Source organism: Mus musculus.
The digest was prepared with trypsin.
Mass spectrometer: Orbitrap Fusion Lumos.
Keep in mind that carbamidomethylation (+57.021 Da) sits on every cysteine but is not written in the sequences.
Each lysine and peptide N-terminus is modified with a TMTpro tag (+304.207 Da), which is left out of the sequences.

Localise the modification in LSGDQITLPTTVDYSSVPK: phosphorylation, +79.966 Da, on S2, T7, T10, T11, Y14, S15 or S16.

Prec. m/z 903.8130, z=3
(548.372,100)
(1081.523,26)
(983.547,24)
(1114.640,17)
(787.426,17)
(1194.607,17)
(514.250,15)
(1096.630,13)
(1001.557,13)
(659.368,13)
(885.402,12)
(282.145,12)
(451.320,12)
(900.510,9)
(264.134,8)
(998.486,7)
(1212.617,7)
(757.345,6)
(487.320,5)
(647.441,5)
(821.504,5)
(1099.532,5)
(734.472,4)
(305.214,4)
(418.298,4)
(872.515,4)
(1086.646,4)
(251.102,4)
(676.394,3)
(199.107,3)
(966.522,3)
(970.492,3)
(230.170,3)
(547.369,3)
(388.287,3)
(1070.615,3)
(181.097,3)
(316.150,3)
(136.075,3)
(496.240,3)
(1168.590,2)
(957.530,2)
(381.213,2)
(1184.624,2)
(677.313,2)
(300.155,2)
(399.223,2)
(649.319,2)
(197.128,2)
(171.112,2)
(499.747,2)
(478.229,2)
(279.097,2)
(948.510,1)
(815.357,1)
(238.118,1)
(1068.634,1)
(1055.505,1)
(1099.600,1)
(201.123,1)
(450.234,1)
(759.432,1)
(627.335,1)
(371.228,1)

S2 accounts for b4 at 757.345, b5 at 885.402 and b6 at 998.486, which T7 cannot do. Supporting ion data: b5 at 885.402, b6 at 998.486 and b8 at 1212.617. Fit: S2, not T10. S2 fits b5 at 885.402, b6 at 998.486 and b8 at 1212.617; the alternative, T11, fails to. The modification resides on S2; written in full, LS[+79.9663]GDQITLPTTVDYSSVPK.

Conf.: 0.99
Identified fragments: 451.320 -> y1; 548.372 -> y2; 647.441 -> y3; 734.472 -> y4; 821.504 -> y5; 1099.600 -> y7; 418.298 -> b1; 757.345 -> b4; 885.402 -> b5; 998.486 -> b6; 1099.532 -> b7; 1212.617 -> b8; 487.320 -> b2-H3PO4; 659.368 -> b4-H3PO4; 787.426 -> b5-H3PO4; 900.510 -> b6-H3PO4; 1001.557 -> b7-H3PO4; 1081.523 -> b7-H2O; 1114.640 -> b8-H3PO4; 1194.607 -> b8-H2O; 970.492 -> a6; 1184.624 -> a8; 171.112 -> int. PT-CO; 181.097 -> int. PT-H2O; 197.128 -> int. VP; 199.107 -> int. PT; 201.123 -> int. TV; 251.102 -> int. YS; 279.097 -> int. DY; 282.145 -> int. PTT-H2O; 300.155 -> int. PTT; 316.150 -> int. TVD; 399.223 -> int. PTTV; 514.250 -> int. PTTVD; 677.313 -> int. PTTVDY; 136.075 -> immonium Y; 305.214 -> tag ion